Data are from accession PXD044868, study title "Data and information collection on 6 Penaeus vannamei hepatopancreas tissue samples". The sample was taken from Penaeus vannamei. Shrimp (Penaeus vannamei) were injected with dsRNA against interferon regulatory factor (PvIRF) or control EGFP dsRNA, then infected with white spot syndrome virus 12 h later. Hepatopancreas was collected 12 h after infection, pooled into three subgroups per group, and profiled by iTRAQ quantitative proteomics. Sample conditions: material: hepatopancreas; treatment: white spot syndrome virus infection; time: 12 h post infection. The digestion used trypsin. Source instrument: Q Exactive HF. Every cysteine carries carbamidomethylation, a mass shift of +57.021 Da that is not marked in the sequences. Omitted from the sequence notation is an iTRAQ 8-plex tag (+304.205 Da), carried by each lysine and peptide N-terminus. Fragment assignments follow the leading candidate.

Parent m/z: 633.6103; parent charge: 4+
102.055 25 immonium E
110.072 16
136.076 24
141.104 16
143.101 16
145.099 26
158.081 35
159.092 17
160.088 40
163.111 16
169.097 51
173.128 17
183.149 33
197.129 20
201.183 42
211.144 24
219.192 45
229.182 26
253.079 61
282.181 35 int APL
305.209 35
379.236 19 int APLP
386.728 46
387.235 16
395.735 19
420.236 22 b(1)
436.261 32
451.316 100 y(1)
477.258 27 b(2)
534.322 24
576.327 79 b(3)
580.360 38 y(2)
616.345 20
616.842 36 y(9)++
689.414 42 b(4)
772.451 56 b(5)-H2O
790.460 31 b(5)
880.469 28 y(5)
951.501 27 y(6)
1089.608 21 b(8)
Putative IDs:
1) DGVLTVEAPLPAIAGNEEK, secure
Modified residues: only the fixed ones
Molecular formula: C98[13C]14H187N27[15N]2O36
Calculated monoisotopic mass: 2530.4104 Da
Mass error: +0.7 ppm
Share of listed intensity explained: 45%
Cleavages seen: 11 of 18
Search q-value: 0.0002
Neutral mass: 2530.412 Da